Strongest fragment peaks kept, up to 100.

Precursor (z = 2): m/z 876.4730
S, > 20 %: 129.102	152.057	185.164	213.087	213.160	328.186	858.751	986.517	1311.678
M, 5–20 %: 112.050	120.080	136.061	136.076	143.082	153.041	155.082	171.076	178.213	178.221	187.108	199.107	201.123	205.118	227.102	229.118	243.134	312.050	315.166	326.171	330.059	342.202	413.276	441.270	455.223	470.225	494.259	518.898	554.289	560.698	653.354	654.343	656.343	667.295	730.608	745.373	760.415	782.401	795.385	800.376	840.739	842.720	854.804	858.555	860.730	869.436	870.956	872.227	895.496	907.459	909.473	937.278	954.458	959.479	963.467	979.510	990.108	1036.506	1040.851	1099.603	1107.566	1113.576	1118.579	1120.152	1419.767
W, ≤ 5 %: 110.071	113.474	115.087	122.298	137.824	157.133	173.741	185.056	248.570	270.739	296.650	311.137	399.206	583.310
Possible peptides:
1. VLDLPDLPEDKLAQSV: 0.99
PTMs: none; Elemental formula: C78H130N18O27; Theoretical neutral mass: 1750.9353 Da; Precursor mass error: -2.2 ppm; Share of listed intensity explained: 43%; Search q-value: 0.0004; Order taken from the database: V1-L2, P5-D6, P8-E9, K11-A13, S15-V16
Peak labels: b3 328.19; y12 1311.68; y9 986.52; b2 213.16; a2 185.16; PEDK internal 470.23; DLP internal 326.17; b10 1107.57; a4 413.28; b6 653.35; y10 1099.60; y12++ 656.34; LDL internal 342.20; y3-H2O 315.17; PEDKLA internal 654.34; b13 1419.77; b4 441.27; y7 760.42; y2 205.12; y2-H2O 187.11; PDLPED internal 667.30; PEDKL internal 583.31

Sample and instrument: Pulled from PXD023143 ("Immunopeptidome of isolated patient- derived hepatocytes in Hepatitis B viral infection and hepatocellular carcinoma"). Derived from Homo sapiens. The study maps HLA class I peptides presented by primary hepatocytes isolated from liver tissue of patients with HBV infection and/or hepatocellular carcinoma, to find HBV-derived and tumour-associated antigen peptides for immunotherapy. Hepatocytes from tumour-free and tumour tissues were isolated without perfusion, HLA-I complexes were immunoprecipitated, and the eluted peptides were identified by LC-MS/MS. Experimental condition: extract: HLA-I bound peptides (immunoprecipitation). Was there a digestion step? No, the peptides were measured without protease treatment. Instrument: Orbitrap Fusion Lumos, HCD.